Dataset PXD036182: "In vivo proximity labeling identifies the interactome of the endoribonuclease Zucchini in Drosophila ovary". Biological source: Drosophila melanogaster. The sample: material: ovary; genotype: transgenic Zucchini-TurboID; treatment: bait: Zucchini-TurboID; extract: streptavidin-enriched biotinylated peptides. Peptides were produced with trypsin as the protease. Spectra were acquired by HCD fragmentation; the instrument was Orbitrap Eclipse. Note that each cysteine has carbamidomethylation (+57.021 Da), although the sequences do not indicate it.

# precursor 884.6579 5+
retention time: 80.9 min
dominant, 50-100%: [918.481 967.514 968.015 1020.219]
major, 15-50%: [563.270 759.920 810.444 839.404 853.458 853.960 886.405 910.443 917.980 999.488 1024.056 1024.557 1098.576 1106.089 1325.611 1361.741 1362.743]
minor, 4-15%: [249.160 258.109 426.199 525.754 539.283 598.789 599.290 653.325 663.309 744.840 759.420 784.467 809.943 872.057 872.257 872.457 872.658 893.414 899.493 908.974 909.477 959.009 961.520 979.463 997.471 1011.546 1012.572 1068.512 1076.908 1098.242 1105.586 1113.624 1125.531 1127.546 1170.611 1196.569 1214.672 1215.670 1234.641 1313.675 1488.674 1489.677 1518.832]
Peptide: EYRPDGPALQSMPSEQIRSQLVNM(ox)STVLTRAVSIVYPNR (very weak); EYRPDGPALQSM(ox)PSEQIRSQLVNMSTVLTRAVSIVYPNR (very weak)
The fragments leave the site open.
What each peak is, assuming the first:
* 598.79 = b11-H2O^2
* 599.29 = b11-H2O^2 13C
* 886.41 = b8
* 999.49 = b9
* 1098.24 = y29^3
* 1098.58 = y29^3 13C
* 1127.55 = b10
* 1196.57 = b11-H2O
* 1234.64 = y33^3